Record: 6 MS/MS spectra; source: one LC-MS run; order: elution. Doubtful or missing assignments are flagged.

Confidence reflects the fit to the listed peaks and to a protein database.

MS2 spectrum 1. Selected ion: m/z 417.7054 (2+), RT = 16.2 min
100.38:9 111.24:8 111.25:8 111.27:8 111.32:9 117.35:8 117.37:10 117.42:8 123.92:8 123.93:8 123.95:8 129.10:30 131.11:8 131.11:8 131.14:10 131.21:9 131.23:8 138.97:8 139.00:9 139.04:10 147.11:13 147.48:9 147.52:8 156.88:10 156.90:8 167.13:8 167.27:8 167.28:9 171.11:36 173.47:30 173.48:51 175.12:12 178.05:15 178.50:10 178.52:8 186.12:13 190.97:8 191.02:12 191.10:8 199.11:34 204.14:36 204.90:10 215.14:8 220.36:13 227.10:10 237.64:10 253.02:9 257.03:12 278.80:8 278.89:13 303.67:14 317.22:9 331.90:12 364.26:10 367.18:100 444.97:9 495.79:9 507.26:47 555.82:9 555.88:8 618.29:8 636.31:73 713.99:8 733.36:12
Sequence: unidentified

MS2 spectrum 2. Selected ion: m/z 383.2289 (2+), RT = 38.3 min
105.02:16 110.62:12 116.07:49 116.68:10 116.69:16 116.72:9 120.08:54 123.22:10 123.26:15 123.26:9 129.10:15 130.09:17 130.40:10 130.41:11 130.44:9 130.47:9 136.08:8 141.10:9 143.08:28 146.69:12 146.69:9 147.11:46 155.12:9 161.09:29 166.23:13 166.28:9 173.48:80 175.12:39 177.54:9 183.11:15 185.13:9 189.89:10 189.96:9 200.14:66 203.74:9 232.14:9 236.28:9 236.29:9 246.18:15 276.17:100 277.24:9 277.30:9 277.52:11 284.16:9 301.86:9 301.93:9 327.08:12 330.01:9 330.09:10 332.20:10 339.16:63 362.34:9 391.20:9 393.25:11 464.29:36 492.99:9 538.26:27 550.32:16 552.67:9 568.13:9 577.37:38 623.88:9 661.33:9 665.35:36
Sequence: STLAFVK [0.90]
Ions assigned: 147.11 = y(1); 246.18 = y(2); 393.25 = y(3); 464.29 = y(4); 577.37 = y(5); 129.10 = y(1)-H2O; 130.09 = y(1)-NH3; 284.16 = b(3)-H2O; 161.09 = a(2); 332.20 = LAF internal; 120.08 = imm F

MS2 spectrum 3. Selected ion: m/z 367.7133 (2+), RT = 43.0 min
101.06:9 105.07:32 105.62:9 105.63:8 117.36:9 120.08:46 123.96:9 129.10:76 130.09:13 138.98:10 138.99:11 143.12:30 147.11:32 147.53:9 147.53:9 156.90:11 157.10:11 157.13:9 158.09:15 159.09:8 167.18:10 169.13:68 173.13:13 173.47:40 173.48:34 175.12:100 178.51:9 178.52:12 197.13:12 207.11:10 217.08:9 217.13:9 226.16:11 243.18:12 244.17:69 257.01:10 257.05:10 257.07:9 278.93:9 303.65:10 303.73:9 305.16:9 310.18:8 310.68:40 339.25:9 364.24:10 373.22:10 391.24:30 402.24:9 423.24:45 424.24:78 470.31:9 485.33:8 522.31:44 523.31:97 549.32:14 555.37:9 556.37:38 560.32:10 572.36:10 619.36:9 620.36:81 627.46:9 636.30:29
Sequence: unknown

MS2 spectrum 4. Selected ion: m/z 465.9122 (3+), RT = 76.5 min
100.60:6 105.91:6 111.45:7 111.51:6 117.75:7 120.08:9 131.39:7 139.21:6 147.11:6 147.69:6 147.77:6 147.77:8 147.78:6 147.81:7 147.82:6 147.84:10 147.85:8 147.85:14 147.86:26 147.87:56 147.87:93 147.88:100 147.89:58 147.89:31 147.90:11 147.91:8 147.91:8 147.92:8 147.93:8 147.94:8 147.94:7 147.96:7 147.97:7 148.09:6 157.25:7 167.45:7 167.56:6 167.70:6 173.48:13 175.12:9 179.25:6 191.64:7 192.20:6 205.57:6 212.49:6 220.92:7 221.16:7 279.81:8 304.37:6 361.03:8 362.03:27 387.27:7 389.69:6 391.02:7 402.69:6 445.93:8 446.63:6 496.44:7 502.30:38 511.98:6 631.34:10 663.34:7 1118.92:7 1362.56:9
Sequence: VAHSLADAEDVLR [0.65] or another sequence or form [0.35]
Ions assigned: 175.12 = y(1); 387.27 = y(3); 502.30 = y(4); 631.34 = y(5)

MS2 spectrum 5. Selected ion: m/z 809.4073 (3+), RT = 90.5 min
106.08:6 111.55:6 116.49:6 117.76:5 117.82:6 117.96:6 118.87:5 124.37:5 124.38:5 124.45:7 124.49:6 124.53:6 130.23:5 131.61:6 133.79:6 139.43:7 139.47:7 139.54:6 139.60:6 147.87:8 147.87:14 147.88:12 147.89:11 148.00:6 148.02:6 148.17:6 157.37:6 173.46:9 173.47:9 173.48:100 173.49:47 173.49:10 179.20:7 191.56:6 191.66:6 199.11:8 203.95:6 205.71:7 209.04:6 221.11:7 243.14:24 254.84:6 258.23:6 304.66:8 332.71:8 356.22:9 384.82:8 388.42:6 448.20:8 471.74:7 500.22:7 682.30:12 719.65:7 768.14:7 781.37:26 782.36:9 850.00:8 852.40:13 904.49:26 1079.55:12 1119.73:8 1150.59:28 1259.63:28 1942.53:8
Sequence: [-17.0265]-QAHGAYAVALTTPEEPDVLYAAR [0.75] or another sequence or form [0.25]
Ions assigned: 904.49 = y(8); 1259.63 = y(11); 448.20 = b(5); 682.30 = b(7); 781.37 = b(8); 852.40 = b(9)

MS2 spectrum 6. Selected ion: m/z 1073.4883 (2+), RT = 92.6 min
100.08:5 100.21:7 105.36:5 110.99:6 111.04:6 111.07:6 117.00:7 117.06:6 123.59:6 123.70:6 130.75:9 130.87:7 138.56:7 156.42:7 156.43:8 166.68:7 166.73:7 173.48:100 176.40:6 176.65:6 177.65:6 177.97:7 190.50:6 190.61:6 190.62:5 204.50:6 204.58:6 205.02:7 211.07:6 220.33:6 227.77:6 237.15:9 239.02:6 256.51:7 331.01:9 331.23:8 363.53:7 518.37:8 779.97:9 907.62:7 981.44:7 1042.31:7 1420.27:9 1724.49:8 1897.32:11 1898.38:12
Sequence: unidentified

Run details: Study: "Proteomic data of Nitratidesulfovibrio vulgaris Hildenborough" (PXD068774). Sample organism: Nitratidesulfovibrio vulgaris str. Hildenborough. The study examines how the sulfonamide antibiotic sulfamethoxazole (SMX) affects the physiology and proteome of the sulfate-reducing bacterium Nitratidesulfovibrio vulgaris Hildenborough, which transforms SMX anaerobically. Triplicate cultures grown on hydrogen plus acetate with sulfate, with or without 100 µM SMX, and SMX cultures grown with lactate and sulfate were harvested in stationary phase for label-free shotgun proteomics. Recorded for this sample: strain: Hildenborough DSM 644; material: whole cell pellet; treatment: no sulfamethoxazole; dose: 0 µM; medium: hydrogen, acetate, sulfate; time: day 31, late stationary phase; extract: tryptic digest of crude extract. enzyme=trypsin. The peptide ions were fragmented by HCD; the mass spectrometer was Orbitrap Fusion.